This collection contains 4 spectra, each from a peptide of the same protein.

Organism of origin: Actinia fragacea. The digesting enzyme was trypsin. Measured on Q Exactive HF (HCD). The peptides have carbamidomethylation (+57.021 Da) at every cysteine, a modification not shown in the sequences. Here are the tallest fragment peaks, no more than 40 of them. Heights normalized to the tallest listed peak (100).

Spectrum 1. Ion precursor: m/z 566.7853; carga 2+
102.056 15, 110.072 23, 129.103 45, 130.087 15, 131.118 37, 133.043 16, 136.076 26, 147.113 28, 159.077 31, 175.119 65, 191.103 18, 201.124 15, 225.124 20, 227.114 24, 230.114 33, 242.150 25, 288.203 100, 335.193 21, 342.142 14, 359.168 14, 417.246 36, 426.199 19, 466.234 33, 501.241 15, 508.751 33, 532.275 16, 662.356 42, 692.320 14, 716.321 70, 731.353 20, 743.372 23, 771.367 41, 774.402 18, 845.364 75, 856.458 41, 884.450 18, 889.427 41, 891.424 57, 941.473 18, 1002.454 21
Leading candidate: SRDLEDEIR
Reliability: secure
Labelled peaks:
| m/z | ion |
|---|---|
| 175.119 | y1 |
| 288.203 | y2 |
| 417.246 | y3 |
| 532.275 | y4 |
| 774.402 | y6 |
| 889.427 | y7 |
| 359.168 | b3 |
| 716.321 | b6 |
| 845.364 | b7 |
| 227.114 | b2-NH3 |
| 342.142 | b3-NH3 |
| 102.056 | imm. E |

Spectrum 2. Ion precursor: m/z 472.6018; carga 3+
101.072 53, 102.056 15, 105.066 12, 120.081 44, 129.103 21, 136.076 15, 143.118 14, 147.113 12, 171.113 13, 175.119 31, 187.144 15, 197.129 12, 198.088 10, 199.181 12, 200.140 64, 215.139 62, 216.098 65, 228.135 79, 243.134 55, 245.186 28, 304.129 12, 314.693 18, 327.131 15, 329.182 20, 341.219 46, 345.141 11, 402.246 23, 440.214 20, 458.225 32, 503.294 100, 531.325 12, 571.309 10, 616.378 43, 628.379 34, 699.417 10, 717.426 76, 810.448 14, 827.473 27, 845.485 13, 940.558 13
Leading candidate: LESQIQTLTNLR
Reliability: secure
Labelled peaks:
| m/z | ion |
|---|---|
| 175.119 | y1 |
| 402.246 | y3 |
| 503.294 | y4 |
| 616.378 | y5 |
| 717.426 | y6 |
| 845.485 | y7 |
| 243.134 | b2 |
| 458.225 | b4 |
| 571.309 | b5 |
| 699.417 | y6-H2O |
| 827.473 | y7-H2O |
| 940.558 | y8-H2O |
| 440.214 | b4-H2O |
| 215.139 | a2 |
| 198.088 | internal SQ-H2O |
| 200.140 | internal NL-CO |
| 216.098 | internal SQ |
| 228.135 | internal NL |
| 327.131 | internal ESQ-H2O |
| 329.182 | internal SQI |
| 345.141 | internal ESQ |
| 101.072 | imm. Q |
| 102.056 | imm. E |

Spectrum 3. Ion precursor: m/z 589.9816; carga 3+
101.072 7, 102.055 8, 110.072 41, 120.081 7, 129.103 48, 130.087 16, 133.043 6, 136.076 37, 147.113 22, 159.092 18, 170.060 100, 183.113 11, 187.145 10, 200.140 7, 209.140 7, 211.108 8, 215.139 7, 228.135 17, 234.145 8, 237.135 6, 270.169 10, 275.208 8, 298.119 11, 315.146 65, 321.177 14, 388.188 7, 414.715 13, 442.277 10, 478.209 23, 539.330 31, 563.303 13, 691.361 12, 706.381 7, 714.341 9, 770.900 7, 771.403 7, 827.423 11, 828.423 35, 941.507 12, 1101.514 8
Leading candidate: LNEKDNIIHQLESSK
Reliability: secure
Labelled peaks:
| m/z | ion |
|---|---|
| 147.113 | y1 |
| 234.145 | y2 |
| 321.177 | y3 |
| 563.303 | y5 |
| 691.361 | y6 |
| 828.423 | y7 |
| 414.715 | y7²⁺ |
| 941.507 | y8 |
| 706.381 | y12²⁺ |
| 770.900 | y13²⁺ |
| 228.135 | b2 |
| 714.341 | b6 |
| 827.423 | b7 |
| 129.103 | y1-H2O |
| 130.087 | y1-NH3 |
| 211.108 | b2-NH3 |
| 200.140 | a2 |
| 101.072 | imm. Q |
| 102.055 | imm. E |
| 110.072 | imm. H |
| 771.403 | y13²⁺ iso1 |

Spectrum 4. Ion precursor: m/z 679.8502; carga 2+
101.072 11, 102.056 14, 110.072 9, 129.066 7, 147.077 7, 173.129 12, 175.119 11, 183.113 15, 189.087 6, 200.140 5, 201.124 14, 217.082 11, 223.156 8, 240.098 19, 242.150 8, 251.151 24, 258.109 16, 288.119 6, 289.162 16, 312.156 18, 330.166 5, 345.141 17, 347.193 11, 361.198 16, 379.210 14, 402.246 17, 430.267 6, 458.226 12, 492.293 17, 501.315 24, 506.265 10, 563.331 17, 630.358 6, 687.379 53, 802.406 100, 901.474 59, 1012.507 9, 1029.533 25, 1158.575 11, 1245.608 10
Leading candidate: LSEQVDGEVINR
Reliability: secure
Labelled peaks:
| m/z | ion |
|---|---|
| 175.119 | y1 |
| 289.162 | y2 |
| 402.246 | y3 |
| 501.315 | y4 |
| 630.358 | y5 |
| 687.379 | y6 |
| 802.406 | y7 |
| 901.474 | y8 |
| 1029.533 | y9 |
| 1158.575 | y10 |
| 1245.608 | y11 |
| 201.124 | b2 |
| 330.166 | b3 |
| 458.226 | b4 |
| 1012.507 | y9-NH3 |
| 506.265 | y9-H2O²⁺ |
| 183.113 | b2-H2O |
| 312.156 | b3-H2O |
| 173.129 | a2 |
| 189.087 | internal SE-CO |
| 217.082 | internal SE |
| 240.098 | internal EQ-H2O |
| 258.109 | internal EQ |
| 345.141 | internal SEQ |
| 101.072 | imm. Q |
| 102.056 | imm. E |

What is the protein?
Major antigen-like (LOC116302482, A0A6P8ILJ0, Actinia tenebrosa).